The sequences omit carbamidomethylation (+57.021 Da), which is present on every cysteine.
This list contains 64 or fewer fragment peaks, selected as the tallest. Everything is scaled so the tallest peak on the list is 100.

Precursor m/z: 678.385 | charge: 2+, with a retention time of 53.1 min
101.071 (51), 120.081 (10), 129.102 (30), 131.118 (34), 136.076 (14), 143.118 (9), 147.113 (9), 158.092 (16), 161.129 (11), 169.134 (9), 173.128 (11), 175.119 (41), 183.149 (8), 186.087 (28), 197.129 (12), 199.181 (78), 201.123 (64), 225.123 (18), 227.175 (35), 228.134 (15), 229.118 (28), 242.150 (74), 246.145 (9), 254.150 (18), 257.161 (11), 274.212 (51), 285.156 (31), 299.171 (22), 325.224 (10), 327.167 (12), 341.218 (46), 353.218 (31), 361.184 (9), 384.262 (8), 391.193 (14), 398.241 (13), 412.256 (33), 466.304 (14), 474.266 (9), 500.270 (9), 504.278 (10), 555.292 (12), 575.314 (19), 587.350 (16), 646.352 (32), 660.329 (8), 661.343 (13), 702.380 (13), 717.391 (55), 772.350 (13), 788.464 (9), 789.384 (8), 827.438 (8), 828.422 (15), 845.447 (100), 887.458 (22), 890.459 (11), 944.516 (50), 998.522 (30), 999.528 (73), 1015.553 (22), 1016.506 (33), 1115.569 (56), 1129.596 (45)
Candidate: LINAVQAAALSER - 0.99
Modifications: none
Formula: C58H102N18O19
Explained intensity: 47%
Bond coverage: 10 of 12
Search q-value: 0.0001
Observed mass: 1354.755 Da
Order taken from the database: S11-E12
Labelled peaks:
ion	m/z
immonium Q	101.071
y1-NH3	158.092
y1	175.119
a2	199.181
b2	227.175
internal-NAV	285.156
internal-INA	299.171
b3	341.218
a4	384.262
y3	391.193
internal-INAV	398.241
b4	412.256
y4	504.278
y5	575.314
y6	646.352
y7	717.391
y8-H2O	827.438
y8-NH3	828.422
y8	845.447
y9	944.516
y10-NH3	998.522
y10	1015.553
y11	1129.596

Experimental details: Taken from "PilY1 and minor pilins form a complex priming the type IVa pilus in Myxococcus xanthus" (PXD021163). Sample from Myxococcus xanthus DK 1622. Sample details: strain: DK1622 derivative. The protease here was trypsin. Spectrometer: Q Exactive.